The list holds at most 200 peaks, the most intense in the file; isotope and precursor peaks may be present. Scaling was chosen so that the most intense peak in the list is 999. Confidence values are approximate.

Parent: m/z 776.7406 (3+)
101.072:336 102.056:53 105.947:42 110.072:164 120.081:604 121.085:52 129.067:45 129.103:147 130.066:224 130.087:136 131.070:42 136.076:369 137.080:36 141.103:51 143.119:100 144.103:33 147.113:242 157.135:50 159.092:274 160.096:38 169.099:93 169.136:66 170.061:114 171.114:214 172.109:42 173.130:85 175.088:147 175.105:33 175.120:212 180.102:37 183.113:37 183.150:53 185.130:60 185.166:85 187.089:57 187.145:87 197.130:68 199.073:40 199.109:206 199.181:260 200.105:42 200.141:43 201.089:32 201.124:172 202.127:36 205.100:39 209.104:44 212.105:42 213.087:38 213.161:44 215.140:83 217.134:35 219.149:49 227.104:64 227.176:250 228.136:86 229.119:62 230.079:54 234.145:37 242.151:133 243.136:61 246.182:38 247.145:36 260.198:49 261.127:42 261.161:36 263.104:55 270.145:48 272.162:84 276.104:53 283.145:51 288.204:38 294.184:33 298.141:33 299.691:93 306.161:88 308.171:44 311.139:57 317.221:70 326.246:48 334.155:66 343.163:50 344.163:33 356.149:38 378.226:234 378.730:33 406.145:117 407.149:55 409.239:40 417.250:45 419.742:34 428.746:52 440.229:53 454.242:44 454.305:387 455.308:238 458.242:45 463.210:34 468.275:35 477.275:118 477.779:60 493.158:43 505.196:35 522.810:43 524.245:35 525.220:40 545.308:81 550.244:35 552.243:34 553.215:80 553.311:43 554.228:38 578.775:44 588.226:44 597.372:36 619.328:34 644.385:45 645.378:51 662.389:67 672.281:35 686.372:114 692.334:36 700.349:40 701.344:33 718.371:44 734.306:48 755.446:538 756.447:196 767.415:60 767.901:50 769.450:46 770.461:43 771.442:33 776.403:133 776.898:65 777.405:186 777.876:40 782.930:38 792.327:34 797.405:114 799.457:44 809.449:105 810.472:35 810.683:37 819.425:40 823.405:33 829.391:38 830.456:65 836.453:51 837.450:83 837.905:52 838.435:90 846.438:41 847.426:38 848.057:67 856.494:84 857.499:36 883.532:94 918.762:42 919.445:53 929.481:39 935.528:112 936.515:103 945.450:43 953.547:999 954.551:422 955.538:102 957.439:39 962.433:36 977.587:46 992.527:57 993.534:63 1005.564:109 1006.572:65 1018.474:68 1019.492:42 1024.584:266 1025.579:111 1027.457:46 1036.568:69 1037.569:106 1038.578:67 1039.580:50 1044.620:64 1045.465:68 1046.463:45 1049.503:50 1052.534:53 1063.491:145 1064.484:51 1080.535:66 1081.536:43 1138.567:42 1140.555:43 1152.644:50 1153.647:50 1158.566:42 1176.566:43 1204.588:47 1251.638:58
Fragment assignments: 175.120: y1 +R | 417.250: y3 +IE | 545.308: y4 +Q | 755.446: y6 +PL | 378.226: y6^2 | 856.494: y7 +T | 428.746: y7^2 | 953.547: y8 +P | 477.275: y8^2 | 1024.584: y9 +A | 1152.644: y10 +Q | 171.114: b2 +GL | 272.162: b3 +T | 458.242: b4 +W | 962.433: b8 | 1063.491: b9 +T | 1176.566: b10 +L | 419.742: y7-18^2 | 935.528: y8-18 | 936.515: y8-17 | 468.275: y8-18^2 | 440.229: b4-18 | 553.311: b5-18 | 700.349: b6-18 | 829.391: b7-18 | 1045.465: b9-18 | 1158.566: b10-18 | 143.119: a2 | 270.145: internal APT | 505.196: internal LM(ox)ED | 101.072: Imm-Q | 102.056: Imm-E | 159.092: Imm-W | 160.096: Imm-W+i | 378.730: y6^2+i | 477.779: y8^2+i | 756.447: y6+i | 857.499: y7+i | 954.551: y8+i | 1025.579: y9+i | 1046.463: b9-18+i | 1153.647: y10+i
Best hit: GLTWLM(ox)EDTLQAPTPLQIER (confidence 99%)
Chemical formula: C103H166N26O33S
Calculated monoisotopic mass: 2327.1831 Da
Mass error: +7.2 ppm
Intensity explained: 33%
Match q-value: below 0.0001
Protein: 1-phosphatidylinositol 4,5-bisphosphate phosphodiesterase gamma-1 (PLCG1, P19174)
Position in protein: 136-155
Organism: Homo sapiens
Neutral mass: 2327.200 Da
Order not shown by the fragments: G1-L2, L5-D8, P15-L16, I18-E19

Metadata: The sample was sourced from Homo sapiens. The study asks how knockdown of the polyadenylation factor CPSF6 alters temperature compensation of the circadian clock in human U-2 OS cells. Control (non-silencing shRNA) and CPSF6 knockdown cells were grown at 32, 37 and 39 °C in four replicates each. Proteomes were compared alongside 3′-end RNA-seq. Protease: trypsin. Peptides were fragmented with HCD and the spectra were recorded on Q Exactive HF.